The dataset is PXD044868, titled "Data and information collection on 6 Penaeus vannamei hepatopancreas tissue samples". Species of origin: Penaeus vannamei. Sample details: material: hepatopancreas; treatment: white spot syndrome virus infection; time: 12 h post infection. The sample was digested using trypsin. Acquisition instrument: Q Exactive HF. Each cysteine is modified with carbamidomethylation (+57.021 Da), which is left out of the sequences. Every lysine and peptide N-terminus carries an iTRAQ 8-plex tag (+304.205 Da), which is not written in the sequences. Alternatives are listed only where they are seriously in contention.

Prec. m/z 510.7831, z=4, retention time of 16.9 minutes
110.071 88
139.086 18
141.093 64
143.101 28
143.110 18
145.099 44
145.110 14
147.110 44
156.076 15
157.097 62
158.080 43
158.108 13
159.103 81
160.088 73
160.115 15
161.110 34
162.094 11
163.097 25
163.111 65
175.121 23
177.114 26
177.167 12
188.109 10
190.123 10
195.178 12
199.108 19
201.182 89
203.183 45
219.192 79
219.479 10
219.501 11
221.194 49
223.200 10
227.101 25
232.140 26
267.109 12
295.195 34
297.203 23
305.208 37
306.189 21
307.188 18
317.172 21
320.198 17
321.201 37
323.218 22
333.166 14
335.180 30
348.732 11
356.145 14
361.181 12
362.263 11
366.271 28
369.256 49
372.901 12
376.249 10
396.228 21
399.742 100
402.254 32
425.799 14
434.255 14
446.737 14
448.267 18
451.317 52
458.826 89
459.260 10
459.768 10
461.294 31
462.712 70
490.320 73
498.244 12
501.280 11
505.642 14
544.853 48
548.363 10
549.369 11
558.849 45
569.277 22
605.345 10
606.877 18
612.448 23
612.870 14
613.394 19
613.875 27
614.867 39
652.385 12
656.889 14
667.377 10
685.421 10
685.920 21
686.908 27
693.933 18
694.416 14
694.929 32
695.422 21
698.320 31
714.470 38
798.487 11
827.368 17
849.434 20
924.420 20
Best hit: KLEHPEEAHEGR (very high, 99%)
Elemental formula: C74[13C]14H142N26[15N]2O27 | Calculated mass: 2039.1010 Da | Bonds covered: 11 of 11 | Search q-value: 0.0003 | Source protein: Protein SET (C7M84_014680, A0A423SSR6) | Residues: 13-24 | Precursor neutral mass: 2039.103 Da | Residues whose order the peaks leave open: none
Peak annotations: imm H = 110.071; b3^2 = 490.320; y8^2 = 462.712; b1^2 = 369.256; b4^2 = 558.849; y6 = 698.320; y2 = 232.140; y1 = 175.121; y5 = 569.277; y8 = 924.420; b6^3 = 448.267; y7 = 827.368; b2^2 = 425.799; b4^3 = 372.901; y4 = 498.244; y3 = 361.181